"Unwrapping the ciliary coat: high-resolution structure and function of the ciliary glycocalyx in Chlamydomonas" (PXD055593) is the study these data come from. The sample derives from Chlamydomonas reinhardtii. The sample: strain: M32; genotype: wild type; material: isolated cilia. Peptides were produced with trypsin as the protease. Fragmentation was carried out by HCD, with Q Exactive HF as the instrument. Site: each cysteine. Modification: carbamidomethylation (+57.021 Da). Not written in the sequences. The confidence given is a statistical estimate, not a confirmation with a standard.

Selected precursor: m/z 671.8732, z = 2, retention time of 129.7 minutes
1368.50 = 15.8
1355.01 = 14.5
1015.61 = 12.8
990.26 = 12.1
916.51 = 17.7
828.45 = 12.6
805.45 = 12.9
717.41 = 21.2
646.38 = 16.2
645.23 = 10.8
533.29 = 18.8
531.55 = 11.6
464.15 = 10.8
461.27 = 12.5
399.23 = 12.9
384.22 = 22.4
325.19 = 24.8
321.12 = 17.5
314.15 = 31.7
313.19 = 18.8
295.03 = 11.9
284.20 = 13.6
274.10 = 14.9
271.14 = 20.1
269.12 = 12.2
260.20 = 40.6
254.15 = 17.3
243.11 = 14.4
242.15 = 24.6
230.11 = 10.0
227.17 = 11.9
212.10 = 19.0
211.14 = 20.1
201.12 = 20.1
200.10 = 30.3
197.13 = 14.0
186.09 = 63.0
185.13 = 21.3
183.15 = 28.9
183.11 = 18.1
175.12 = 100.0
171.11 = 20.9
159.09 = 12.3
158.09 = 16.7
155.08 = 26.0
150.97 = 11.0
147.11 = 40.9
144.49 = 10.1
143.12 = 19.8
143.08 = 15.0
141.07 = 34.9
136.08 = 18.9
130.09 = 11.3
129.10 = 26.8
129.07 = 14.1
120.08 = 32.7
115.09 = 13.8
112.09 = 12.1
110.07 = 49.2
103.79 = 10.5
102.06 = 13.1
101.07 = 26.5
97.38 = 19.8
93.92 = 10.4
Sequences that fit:
#1 GGAAGIAQALGTDLK, 99%
Mods: none | Formula: C57H99N17O20 | Error: +4.9 ppm | Matched intensity: 36% | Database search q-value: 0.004 | Protein: Calcium-transporting ATPase (CHLRE_02g145100v5, A0A2K3E3U6) | Protein positions: 45-59 | Precursor neutral mass: 1341.732 Da
Fragment matches:
mz,ion
186.09,b3
147.11,y1
260.20,y2
314.15,b5
200.10,internal GAA
129.10,y1-H2O
101.07,imm. Q
242.15,internal AGI
384.22,internal IAQA
717.41,y7
271.14,internal AQA
313.19,internal IAQ
533.29,y5
916.51,y9
158.09,a3
646.38,y6
274.10,internal GTD
828.45,y8-NH3
130.09,y1-NH3